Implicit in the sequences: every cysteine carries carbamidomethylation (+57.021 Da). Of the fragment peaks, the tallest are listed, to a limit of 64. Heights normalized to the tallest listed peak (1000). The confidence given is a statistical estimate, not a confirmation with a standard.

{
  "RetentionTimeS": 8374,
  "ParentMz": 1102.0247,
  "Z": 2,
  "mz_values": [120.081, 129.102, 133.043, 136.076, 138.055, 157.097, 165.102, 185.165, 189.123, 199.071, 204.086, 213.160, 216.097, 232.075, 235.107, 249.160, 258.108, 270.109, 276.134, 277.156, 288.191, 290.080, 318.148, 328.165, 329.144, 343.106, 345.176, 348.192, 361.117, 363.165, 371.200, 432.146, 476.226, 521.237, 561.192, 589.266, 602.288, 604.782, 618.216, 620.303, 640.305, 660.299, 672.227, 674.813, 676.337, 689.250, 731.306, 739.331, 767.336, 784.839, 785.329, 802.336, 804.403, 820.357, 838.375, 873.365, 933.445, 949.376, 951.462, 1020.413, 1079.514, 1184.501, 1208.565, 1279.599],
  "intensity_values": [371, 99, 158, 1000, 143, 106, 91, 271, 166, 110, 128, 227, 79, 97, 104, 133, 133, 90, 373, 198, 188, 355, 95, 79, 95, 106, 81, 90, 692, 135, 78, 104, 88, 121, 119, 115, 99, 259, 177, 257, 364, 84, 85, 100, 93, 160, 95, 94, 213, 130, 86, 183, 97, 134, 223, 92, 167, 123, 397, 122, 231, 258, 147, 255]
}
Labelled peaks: 189.123 (y2 +GL) | 288.191 (y3 +V) | 276.134 (b2 +FQ) | 363.165 (b3 +S) | 521.237 (b5 +SA) | 620.303 (b6 +V) | 767.336 (b7 +M(+15.99)) | 838.375 (b8 +A) | 951.462 (b9 +L) | 1079.514 (b10 +Q) | 1208.565 (b11 +E) | 1279.599 (b12 +A) | 602.288 (b6-H2O) | 820.357 (b8-H2O) | 933.445 (b9-H2O) | 318.148 (int AVM(+15.99)) | 329.144 (int QEA) | 343.106 (int EAC-H2O) | 345.176 (int SSAV) | 348.192 (int AYL) | 361.117 (int EAC) | 120.081 (imm F) | 133.043 (imm C(cam)) | 136.076 (imm Y)
Top hit: FQSSAVM(+15.99)ALQEACEAYLVGL (secure)
Formula: C96H151N23O32S2
Monoisotopic mass: 2202.0337 Da
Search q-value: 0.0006
Neutral mass: 2202.035 Da
Residues whose order the peaks leave open: F1-Q2, S4-A5, C13-L17, G19-L20

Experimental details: Sample species: Mus musculus. Experimental condition: genotype: wild type; material: spleen; extract: integral membrane fraction (carbonate-extracted); time: adult. For digestion, trypsin was used.